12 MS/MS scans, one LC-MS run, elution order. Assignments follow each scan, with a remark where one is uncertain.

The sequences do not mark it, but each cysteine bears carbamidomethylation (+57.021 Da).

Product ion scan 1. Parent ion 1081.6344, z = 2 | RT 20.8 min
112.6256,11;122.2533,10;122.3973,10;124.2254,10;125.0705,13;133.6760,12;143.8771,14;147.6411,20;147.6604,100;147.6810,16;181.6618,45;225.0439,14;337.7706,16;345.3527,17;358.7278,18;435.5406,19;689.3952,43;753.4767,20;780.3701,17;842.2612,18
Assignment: no reliable match

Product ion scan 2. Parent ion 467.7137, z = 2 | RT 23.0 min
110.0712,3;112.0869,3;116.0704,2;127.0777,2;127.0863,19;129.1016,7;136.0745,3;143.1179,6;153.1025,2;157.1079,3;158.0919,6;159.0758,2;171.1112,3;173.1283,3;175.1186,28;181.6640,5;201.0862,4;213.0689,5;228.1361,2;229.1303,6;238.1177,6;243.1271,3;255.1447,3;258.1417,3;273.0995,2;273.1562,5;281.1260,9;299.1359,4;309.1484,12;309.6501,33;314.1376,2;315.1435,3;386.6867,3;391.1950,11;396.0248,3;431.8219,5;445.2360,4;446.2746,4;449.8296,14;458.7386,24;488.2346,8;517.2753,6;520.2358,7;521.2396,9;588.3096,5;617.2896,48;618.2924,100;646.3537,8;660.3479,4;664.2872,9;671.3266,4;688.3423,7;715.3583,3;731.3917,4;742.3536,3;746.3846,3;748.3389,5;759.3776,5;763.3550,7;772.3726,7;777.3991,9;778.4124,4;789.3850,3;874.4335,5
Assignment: unidentified

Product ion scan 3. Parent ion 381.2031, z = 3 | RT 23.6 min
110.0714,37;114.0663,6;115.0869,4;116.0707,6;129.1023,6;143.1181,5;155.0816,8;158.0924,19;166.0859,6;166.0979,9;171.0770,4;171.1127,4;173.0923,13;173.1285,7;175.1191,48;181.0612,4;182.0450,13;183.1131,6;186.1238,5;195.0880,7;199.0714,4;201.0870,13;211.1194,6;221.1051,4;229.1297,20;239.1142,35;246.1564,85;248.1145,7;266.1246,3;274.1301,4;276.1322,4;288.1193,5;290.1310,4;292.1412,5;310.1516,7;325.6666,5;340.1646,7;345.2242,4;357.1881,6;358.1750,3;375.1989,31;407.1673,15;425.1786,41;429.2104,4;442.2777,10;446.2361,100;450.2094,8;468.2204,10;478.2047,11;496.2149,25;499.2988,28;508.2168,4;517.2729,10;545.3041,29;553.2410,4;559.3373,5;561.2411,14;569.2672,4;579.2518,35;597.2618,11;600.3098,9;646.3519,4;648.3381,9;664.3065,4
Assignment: unknown
Some peaks fit a peptide that may have been co-isolated: HTADATVAEAR (3+, m/z 381.19): y(1) 175.1191, b(2) 239.1142, y(2) 246.1564, b(3) 310.1516, y(3) 375.1989, b(4) 425.1786, y(4) 446.2361, b(5) 496.2149, y(5) 545.3041, b(6) 597.2618, y(6) 646.3519

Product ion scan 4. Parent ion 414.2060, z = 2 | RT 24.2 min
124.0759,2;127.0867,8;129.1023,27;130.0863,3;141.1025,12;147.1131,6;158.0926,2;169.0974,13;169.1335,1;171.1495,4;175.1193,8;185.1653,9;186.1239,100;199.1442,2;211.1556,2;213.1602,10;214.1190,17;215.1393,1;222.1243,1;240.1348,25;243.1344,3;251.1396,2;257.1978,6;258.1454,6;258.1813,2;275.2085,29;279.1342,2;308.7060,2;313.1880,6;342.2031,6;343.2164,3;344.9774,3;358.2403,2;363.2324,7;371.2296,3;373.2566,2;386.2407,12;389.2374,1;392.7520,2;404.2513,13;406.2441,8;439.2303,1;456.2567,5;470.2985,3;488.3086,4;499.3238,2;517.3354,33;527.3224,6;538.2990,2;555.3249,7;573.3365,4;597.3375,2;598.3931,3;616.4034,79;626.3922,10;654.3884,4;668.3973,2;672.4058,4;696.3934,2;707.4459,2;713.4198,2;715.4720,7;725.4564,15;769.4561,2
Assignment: unassigned

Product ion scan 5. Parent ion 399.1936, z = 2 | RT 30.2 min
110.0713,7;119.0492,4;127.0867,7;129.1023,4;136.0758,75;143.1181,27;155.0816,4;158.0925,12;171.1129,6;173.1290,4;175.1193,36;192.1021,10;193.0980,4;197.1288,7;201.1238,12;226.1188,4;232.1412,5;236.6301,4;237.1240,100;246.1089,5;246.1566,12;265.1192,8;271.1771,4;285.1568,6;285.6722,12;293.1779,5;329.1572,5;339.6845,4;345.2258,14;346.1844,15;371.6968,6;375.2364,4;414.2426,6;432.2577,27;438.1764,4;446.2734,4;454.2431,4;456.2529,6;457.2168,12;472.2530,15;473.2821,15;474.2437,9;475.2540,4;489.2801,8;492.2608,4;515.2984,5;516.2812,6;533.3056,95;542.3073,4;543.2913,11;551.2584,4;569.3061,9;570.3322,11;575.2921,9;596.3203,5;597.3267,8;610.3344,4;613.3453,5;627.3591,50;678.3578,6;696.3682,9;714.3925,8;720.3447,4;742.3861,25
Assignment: unknown
Some peaks fit a peptide that may have been co-isolated: KRGEAAEIYTQNGR (4+, m/z 398.96): y(1) 175.1193, y(2) 232.1412, y(3) 346.1844, y(4) 474.2437, b(5) 542.3073, y(5) 575.2921, b(6) 613.3453, b(7) 742.3861

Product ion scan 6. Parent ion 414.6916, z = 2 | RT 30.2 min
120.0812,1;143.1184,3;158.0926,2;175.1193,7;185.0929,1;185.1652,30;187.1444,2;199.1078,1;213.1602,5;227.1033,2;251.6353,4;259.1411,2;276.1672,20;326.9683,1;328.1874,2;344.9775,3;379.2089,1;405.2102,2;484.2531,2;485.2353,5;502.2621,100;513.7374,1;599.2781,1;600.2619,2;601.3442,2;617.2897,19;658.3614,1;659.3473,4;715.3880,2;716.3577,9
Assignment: no reliable match
Some peaks fit a peptide that may have been co-isolated: IVDPETR (2+, m/z 415.22): y(1) 175.1193, b(2) 213.1602, y(2) 276.1672, b(3) 328.1874, y(3) 405.2102, y(4) 502.2621, y(5) 617.2897, y(6) 716.3577

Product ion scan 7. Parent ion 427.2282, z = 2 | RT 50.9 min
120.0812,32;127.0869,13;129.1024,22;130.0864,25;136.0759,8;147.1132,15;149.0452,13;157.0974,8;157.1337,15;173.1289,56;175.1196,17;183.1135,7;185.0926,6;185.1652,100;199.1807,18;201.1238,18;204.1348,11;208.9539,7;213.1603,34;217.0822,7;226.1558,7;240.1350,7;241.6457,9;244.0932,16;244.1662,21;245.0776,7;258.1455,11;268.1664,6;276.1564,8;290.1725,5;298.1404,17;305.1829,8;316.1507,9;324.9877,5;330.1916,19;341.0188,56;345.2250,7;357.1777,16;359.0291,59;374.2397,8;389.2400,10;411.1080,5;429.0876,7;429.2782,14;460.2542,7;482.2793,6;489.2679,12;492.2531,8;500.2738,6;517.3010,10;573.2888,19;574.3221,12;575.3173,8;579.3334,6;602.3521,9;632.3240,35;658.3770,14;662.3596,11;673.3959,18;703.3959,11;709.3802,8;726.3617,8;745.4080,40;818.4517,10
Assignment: unknown

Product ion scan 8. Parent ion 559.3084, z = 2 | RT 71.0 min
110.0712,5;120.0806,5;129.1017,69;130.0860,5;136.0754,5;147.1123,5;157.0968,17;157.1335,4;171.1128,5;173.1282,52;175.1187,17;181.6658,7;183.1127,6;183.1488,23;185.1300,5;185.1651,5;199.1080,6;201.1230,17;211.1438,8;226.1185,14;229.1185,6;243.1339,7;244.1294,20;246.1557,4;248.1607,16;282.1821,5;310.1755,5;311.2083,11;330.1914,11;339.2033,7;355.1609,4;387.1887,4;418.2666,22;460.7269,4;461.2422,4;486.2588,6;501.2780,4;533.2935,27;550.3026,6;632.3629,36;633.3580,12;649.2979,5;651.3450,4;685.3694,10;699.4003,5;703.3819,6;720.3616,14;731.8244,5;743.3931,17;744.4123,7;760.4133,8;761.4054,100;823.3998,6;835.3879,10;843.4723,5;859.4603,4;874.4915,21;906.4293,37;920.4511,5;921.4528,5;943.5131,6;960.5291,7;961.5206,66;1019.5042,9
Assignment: DKGGKVTAWR, probability 0.30; or something unlisted, probability 0.70
What each peak is:
- y(1), 175.1187
- b(2)-18, 226.1185
- b(2), 244.1294
- b(5), 486.2588
- y(4), 533.2935
- precursor-18^2, 550.3026
- y(5), 632.3629
- y(8), 874.4915
- b(9), 943.5131

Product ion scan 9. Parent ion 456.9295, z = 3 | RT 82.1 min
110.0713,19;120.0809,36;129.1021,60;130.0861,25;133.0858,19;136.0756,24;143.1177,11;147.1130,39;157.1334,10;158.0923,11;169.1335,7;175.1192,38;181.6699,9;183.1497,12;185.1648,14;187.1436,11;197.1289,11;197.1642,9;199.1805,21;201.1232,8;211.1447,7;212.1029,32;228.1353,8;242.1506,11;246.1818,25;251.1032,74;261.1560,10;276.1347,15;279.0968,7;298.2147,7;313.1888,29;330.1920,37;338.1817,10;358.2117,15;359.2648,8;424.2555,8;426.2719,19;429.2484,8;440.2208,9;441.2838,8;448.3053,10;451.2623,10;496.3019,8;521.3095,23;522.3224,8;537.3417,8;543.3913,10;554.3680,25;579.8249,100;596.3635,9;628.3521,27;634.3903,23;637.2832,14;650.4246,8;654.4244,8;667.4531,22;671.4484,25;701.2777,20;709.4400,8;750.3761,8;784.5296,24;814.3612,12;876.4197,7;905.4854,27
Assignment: LPPRPLVSGNYR, probability 0.65; or something unlisted, probability 0.35
What each peak is:
- Imm-Y, 136.0756
- y(1)-17, 158.0923
- y(1), 175.1192
- a(2), 183.1497
- b(2), 211.1447
- y(2), 338.1817
- y(10)^2, 579.8249
- y(11)^2, 628.3521
- y(8), 905.4854
Likely also present: KLQAIIVK (2+, m/z 456.82): y(1) 147.1130, y(2) 246.1818, y(3) 359.2648, b(4) 441.2838, y(5) 543.3913, b(5) 554.3680, b(6) 667.4531, y(6) 671.4484, y(7) 784.5296

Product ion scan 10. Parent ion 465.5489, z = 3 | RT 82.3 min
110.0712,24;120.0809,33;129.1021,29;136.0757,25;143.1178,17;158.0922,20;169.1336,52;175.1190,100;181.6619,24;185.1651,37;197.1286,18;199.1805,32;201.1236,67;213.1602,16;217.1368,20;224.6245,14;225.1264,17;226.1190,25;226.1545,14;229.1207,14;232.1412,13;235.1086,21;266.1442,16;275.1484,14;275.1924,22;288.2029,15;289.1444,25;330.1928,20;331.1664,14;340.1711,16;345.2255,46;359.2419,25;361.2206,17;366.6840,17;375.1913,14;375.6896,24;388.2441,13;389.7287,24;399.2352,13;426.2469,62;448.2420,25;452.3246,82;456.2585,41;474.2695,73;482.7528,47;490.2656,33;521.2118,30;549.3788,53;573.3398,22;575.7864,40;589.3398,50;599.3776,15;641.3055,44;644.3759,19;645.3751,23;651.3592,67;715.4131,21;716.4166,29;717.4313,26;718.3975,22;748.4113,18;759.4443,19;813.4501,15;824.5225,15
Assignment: no confident match
Some peaks fit a peptide that may have been co-isolated: KPLLPPPPQPPGR (3+, m/z 465.28): y(1) 175.1190, b(2) 226.1545, y(2) 232.1412, y(4) 426.2469, b(4) 452.3246, b(5) 549.3788, y(6) 651.3592, y(7) 748.4113

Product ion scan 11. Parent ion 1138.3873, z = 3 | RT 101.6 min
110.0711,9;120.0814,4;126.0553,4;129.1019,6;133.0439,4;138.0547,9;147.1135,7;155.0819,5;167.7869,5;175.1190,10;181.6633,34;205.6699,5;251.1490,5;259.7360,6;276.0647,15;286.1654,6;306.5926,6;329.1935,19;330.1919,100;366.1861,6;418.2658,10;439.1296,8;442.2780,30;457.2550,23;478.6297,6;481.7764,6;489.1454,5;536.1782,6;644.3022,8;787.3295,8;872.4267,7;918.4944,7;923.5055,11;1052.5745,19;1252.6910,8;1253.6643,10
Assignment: unassigned

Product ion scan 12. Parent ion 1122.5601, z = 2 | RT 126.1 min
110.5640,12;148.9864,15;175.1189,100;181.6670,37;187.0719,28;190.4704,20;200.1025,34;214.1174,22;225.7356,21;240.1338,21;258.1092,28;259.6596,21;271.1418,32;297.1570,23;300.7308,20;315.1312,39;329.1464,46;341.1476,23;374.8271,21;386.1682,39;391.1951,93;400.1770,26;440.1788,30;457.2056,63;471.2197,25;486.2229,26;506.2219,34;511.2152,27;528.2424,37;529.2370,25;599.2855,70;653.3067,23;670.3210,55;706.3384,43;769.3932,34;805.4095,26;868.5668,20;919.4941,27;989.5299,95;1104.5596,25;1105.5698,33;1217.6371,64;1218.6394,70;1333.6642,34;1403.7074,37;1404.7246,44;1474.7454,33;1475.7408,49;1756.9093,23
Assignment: no confident match
Some peaks fit a peptide that may have been co-isolated: DAQAAAAAVAADIDALVSLDTDR (2+, m/z 1122.06): y(1) 175.1189, b(2) 187.0719, b(3) 315.1312, b(4) 386.1682, y(3) 391.1951, b(5) 457.2056, y(4) 506.2219, b(6) 528.2424, y(6) 706.3384, y(7) 805.4095, y(9) 989.5299, y(10) 1104.5596, y(11) 1217.6371, y(13) 1403.7074, y(14) 1474.7454

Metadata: In terms of species, the sample is from Mycobacterium tuberculosis H37Rv. The digesting enzyme was trypsin. Acquired on Orbitrap Eclipse.